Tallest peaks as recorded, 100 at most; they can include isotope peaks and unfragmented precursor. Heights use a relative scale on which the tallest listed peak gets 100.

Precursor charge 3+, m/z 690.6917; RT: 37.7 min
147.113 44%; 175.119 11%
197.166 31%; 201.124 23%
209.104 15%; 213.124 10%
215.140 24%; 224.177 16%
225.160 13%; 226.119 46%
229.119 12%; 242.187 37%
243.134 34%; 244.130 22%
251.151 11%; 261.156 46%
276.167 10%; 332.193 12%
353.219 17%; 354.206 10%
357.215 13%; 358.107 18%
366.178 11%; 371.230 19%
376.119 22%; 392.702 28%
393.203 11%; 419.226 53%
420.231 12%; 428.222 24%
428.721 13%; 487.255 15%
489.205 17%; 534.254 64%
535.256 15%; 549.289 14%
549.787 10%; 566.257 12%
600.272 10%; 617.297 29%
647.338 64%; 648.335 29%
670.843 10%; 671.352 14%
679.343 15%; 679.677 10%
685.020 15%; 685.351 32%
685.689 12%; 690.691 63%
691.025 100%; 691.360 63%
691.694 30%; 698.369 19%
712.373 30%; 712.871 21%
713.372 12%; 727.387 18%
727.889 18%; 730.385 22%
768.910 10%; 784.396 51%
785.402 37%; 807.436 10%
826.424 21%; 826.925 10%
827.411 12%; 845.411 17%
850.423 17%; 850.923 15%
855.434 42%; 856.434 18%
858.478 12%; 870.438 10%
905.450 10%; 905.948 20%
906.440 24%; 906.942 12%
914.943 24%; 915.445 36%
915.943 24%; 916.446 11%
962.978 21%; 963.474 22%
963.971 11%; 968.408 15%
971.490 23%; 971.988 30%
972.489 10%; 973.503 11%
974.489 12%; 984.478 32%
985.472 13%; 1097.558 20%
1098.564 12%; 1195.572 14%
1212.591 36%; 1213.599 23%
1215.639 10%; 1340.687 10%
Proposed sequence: KLEMDLKDLEAHIDSANK
Probability: 0.99
Not ruled out: none in contention
Monoisotopic mass: 2069.0463 Da
Matched intensity: 84%
Backbone bonds with an ion: 16 of 17
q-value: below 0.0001
From protein: Myosin-9 (MYH9, P35579)
Protein positions: 1614-1631
Taxon: Homo sapiens
Measured neutral mass: 2069.053 Da
Order taken from the database: M4-D5
Identified fragments: y1 (147.113), int DL-CO (201.124), int AH (209.104), int LE-CO (215.140), b2-H2O (224.177), b2-NH3 (225.160), int DL (229.119), b2 (242.187), int LE (243.134), y2-NH3 (244.130), int HI (251.151), y2 (261.156), y3 (332.193), b3-H2O (353.219), b3-NH3 (354.206), int DLK (357.215), int EMD-H2O (358.107), int HID (366.178), b3 (371.230), int EMD (376.119), y7++ (392.702), y7++ iso1 (393.203), y4 (419.226), y4 iso1 (420.231), y8++ (428.222), y8++ iso1 (428.721), b8++ (487.255), int LEMD (489.205), y5 (534.254), y5 iso1 (535.256), y10++ (549.289), y10++ iso1 (549.787), b5-NH3 (600.272), b5 (617.297), y6 (647.338), y12++ (670.843), prec-NH3+++ (685.020), prec-NH3+++ iso1 (685.351), prec-NH3+++ iso2 (685.689), prec+++ (690.691), prec+++ iso1 (691.025), prec+++ iso2 (691.360), prec+++ iso3 (691.694), b12++ (712.373), b12++ iso1 (712.871), b12++ iso2 (713.372), y13++ (727.387), y13++ iso1 (727.889), b6 (730.385), b13++ (768.910), y7 (784.396), y7 iso1 (785.402), b14++ (826.424), b14++ iso1 (826.925), y15++ (850.423), y15++ iso1 (850.923), y8 (855.434), y8 iso1 (856.434), b7 (858.478), y16++ (914.943), y16++ iso1 (915.445), y16++ iso2 (915.943), y16++ iso3 (916.446), y17-NH3++ (962.978), y17-NH3++ iso1 (963.474), y17-NH3++ iso2 (963.971), y17++ (971.490), y17++ iso1 (971.988), y17++ iso2 (972.489), b8 (973.503), y9 (984.478), y10 (1097.558), y10 iso1 (1098.564), y11-NH3 (1195.572), y11 (1212.591), y11 iso1 (1213.599), b10 (1215.639), y12 (1340.687)

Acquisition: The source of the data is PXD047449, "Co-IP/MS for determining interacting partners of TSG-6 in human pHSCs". Sample origin: Homo sapiens. Sample details: material: primary hepatic stellate cells; treatment: vehicle (PBS); time: 2 h; extract: anti-His tag co-immunoprecipitation. Digestion enzyme: trypsin. Measured on Orbitrap Fusion (HCD).